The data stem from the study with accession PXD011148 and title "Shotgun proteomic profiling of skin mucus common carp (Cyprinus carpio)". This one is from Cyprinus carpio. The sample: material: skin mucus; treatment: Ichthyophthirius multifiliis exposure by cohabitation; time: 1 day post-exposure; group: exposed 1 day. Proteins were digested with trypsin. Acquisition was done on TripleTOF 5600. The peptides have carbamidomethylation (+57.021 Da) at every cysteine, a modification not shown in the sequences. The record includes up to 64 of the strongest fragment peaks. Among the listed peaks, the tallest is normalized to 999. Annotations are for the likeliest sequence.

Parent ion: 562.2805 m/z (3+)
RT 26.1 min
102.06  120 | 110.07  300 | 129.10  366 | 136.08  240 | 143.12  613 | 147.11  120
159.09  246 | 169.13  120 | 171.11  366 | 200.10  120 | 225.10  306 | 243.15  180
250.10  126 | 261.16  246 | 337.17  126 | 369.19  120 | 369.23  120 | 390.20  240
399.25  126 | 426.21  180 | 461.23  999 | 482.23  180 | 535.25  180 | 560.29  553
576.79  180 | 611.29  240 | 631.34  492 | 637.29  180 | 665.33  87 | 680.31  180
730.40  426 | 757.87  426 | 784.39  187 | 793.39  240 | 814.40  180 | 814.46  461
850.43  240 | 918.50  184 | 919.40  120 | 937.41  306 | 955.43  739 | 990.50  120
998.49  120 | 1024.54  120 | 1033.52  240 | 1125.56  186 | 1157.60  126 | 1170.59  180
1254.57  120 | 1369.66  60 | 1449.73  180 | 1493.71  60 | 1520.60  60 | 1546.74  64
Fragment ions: 102.06 (immonium E) | 110.07 (immonium H) | 129.10 (y(1)-H2O+) | 143.12 (a(2)+) | 147.11 (y(1)+) | 159.09 (immonium W) | 171.11 (b(2)+) | 243.15 (y(3)-H2O+) | 261.16 (y(3)+) | 390.20 (y(4)+) | 461.23 (y(5)+) | 576.79 (y(12)-H2O++) | 631.34 (y(7)+) | 730.40 (y(8)+) | 757.87 (y(15)++) | 784.39 (y(16)-H2O++) | 793.39 (y(16)++) | 918.50 (y(10)+) | 937.41 (b(9)-H2O+) | 955.43 (b(9)+) | 1033.52 (y(11)+) | 1125.56 (b(11)+) | 1170.59 (y(12)+)
Peptide matches:
1. VAWASHDSTVAVAEGGK [0.99]
Precursor mass error: -1.2 ppm
Share of listed intensity explained: 59%
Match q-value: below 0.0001
Measured neutral mass: 1683.820 Da